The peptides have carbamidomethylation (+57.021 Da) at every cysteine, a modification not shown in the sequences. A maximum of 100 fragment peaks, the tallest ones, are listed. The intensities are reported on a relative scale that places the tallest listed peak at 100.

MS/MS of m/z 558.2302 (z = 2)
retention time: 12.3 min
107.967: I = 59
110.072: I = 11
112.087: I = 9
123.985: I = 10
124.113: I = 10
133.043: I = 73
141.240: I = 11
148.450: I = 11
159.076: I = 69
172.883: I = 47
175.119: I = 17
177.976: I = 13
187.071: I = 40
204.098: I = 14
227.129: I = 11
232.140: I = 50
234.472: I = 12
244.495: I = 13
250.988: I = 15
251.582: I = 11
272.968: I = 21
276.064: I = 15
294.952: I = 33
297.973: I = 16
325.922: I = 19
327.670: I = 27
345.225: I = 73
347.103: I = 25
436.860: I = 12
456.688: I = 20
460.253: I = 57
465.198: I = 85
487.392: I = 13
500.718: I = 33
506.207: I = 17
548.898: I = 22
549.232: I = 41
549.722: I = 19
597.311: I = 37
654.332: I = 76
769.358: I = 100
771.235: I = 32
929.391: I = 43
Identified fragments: 769.358 [y7], 465.198 [y8++], 654.332 [y6], 133.043 [imm. C(cam)], 345.225 [y3], 159.076 [a2], 460.253 [y4], 232.140 [y2], 929.391 [y8], 187.071 [b2], 597.311 [y5], 500.718 [y9++], 771.235 [b7], 327.670 [y6++], 347.103 [b3], 456.688 [y8-NH3++], 549.722 [p-NH3++], 175.119 [y1], 276.064 [internal CD], 110.072 [imm. H], 112.087 [imm. R-NH3]
Top hit: DACDGHDIGR
Reliability: 0.99
Elemental formula: C42H66N16O18S
Calculated mass: 1114.4462 Da
Precursor mass error: -0.3 ppm
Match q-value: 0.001

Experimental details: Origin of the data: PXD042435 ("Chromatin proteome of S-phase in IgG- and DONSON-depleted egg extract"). Sampled organism(s): Xenopus laevis. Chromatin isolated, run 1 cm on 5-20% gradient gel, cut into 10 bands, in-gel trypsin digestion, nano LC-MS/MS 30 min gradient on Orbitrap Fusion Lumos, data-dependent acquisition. The protein sample was treated with trypsin for digestion. The instrument was Orbitrap Fusion Lumos.